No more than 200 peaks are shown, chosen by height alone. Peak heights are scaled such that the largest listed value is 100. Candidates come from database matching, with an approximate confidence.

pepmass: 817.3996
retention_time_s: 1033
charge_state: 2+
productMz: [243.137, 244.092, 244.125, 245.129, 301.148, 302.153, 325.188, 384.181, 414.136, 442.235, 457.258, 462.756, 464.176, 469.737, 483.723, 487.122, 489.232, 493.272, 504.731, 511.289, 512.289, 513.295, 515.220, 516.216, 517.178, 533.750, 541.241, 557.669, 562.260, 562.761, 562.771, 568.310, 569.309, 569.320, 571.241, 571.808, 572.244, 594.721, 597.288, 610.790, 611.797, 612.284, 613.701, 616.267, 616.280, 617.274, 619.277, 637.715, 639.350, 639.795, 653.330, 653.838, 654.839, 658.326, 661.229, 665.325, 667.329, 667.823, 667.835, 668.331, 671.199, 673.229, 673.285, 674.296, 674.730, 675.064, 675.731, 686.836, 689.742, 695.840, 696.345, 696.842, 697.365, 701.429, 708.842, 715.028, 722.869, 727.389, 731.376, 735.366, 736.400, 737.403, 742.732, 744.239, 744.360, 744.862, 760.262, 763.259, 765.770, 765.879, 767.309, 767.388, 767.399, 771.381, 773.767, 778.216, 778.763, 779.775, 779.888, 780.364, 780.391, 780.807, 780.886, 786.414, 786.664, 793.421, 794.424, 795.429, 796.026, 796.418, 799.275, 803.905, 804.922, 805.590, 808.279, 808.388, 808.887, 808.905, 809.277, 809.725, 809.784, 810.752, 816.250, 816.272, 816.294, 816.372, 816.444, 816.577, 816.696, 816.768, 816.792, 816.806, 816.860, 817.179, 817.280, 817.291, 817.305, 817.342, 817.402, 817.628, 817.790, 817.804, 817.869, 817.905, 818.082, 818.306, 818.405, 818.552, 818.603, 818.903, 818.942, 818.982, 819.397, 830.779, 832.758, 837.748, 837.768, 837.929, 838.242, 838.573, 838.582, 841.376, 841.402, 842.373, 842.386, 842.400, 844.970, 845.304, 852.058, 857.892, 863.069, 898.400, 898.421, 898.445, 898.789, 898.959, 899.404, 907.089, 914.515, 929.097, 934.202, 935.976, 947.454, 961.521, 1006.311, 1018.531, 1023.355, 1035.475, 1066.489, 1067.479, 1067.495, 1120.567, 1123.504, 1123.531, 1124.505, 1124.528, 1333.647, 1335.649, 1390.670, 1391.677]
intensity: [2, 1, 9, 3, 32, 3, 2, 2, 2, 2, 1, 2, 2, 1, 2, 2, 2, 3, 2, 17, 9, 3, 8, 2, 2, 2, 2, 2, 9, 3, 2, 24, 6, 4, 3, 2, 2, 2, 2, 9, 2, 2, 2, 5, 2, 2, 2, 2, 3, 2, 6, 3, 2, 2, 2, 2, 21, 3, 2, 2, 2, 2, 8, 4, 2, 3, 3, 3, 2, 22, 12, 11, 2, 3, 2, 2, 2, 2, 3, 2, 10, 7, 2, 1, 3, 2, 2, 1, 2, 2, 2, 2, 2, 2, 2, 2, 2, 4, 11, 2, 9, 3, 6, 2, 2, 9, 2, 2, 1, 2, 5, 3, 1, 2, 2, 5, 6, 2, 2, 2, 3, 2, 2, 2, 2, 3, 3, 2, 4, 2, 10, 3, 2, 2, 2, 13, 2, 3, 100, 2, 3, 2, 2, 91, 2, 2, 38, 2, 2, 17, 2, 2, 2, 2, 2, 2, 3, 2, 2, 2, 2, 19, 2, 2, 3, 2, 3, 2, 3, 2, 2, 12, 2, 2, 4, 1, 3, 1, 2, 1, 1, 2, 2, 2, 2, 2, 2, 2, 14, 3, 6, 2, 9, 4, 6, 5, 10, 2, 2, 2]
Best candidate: GDRGETGPAGPAGPIGPAG (confidence 0.99)
Modifications: none
Precursor mass error: -0.6 ppm
Intensity explained: 52%
Source protein: Collagen alpha-1(I) chain (Col1a1, P11087)
Position in protein: 1053-1071
Taxon: Mus musculus
Matched peaks: y3 244.125, y3 13C 245.129, y4 301.148, y4 13C 302.153, int GPIG 325.188, b11-H2O(2+) 489.232, y6 511.289, y6 13C 512.289, y6 13C2 513.295, b5 515.220, b12(2+) 533.750, b13(2+) 562.260, b13(2+) 13C 562.761, y7 568.310, y7 13C 569.309, b14(2+) 610.790, b6 616.267, b6 13C 617.274, y8 639.350, b15-H2O(2+) 658.326, b15(2+) 667.329, b15(2+) 13C 667.835, b15(2+) 13C2 668.331, b7 673.285, b16-H2O(2+) 686.836, b16(2+) 695.840, b16(2+) 13C 696.345, b16(2+) 13C2 696.842, y17-NH3(2+) 722.869, y17(2+) 731.376, b17-H2O(2+) 735.366, y9 736.400, y9 13C 737.403, b17(2+) 744.360, b17(2+) 13C 744.862, b18-NH3(2+) 771.381, b18(2+) 779.888, y18-NH3(2+) 780.364, b18(2+) 13C 780.391, b18(2+) 13C2 780.886, y10 793.421, y10 13C 794.424, y10 13C2 795.429, p-H2O(2+) 808.388, p-NH3(2+) 808.887, p(2+) 817.402, b9 841.376, b9 13C 842.373, b9 13C 842.386, b10 898.400, y12 961.521, y13 1018.531, b12 1066.489, b12 13C 1067.495, b13 1123.504, b13 13C 1124.505, b15 1333.647, b16 1390.670, b16 13C 1391.677

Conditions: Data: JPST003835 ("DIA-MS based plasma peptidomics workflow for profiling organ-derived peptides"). Sample from Mus musculus. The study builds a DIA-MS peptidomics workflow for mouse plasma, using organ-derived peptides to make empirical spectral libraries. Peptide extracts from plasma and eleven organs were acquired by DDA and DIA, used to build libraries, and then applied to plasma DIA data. Experimental condition: material: kidney; extract: endogenous peptide extract. No enzymatic digestion preceded the measurement of these peptides. The peptides were measured on timsTOF HT.